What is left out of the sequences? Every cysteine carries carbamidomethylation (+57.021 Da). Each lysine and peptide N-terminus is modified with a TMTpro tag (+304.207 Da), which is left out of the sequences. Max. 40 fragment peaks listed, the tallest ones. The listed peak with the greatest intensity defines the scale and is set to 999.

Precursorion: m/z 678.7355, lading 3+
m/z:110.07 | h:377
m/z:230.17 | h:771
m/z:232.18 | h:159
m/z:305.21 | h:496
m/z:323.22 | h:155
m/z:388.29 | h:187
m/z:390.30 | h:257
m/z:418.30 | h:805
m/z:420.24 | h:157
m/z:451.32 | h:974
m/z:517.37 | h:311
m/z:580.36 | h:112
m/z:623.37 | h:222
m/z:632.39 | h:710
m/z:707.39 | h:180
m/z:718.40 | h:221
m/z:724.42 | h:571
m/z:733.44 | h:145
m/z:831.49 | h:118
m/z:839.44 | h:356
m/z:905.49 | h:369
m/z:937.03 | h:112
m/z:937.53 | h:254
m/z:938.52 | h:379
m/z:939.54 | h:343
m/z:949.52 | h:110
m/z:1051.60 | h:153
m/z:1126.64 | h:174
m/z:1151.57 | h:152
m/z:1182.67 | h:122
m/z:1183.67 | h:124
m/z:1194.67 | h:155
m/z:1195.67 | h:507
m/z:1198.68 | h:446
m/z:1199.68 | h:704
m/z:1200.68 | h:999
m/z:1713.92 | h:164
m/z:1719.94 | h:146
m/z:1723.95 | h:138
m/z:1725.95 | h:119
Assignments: 305.21 cleaved tag, 420.24 b1, 451.32 y1, 707.39 b4, 949.52 b6, 1151.57 b8
Best hit: DSSLLESDKK
Confidence: 90%
Mods: only the fixed ones
Formula: C70[13C]21H155N15[15N]6O29
Calculated mass: 2033.1826 Da
Precursor error: +1.0 ppm
Explained intensity: 16%
Bond coverage: 5 of 9
From protein: Nuclear valosin-containing protein-like (Nvl, Q9DBY8)
Location: 208-217
Organism: Mus musculus
Order taken from the database: S2-L4, L5-E6, S7-D8

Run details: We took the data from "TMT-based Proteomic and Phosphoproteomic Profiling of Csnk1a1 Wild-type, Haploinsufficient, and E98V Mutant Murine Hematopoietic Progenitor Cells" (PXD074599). The sample was taken from Mus musculus. Sample conditions: material: hematopoietic progenitor cells; extract: total proteome; mixed genotypes: Csnk1a1 wild type, heterozygous floxed, haploinsufficient, E98V mutant; fraction: 28. Protease for the digest: trypsin. Which instrument and fragmentation? Orbitrap Exploris 480 and HCD.